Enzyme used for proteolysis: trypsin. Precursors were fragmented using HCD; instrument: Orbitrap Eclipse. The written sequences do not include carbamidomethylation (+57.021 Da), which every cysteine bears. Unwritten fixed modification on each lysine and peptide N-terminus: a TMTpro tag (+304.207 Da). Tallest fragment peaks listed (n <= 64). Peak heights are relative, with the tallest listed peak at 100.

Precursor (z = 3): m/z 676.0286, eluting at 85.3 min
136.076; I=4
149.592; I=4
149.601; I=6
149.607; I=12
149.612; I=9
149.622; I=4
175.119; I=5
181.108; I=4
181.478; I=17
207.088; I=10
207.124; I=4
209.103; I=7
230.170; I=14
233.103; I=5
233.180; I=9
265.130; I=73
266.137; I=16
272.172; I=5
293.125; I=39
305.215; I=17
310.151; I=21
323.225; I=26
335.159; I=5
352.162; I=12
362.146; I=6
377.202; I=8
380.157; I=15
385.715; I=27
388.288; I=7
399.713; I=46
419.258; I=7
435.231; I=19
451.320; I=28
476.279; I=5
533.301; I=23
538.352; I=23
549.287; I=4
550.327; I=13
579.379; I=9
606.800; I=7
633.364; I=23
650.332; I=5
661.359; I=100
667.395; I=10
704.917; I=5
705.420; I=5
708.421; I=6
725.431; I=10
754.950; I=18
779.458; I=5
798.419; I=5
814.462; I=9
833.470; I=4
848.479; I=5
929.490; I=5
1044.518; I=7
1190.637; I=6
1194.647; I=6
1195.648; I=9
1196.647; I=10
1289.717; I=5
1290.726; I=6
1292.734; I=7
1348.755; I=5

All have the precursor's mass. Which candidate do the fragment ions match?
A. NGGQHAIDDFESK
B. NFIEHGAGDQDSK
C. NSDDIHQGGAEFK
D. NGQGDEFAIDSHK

(A)
Totals of matched b and y ions: 15 for A, 3 for B, 3 for C and 4 for D.

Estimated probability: 90%
Ions assigned:
b4	661.359
b5^2	399.713
y1	451.320
a4	633.364
y2	538.352
b3	533.301
b6^2	435.231
intact tag	305.215
y3	667.395
y4	814.462
y6	1044.518
b9^2	606.800
b1	419.258
b5	798.419
b2	476.279
y5	929.490
b8^2	549.287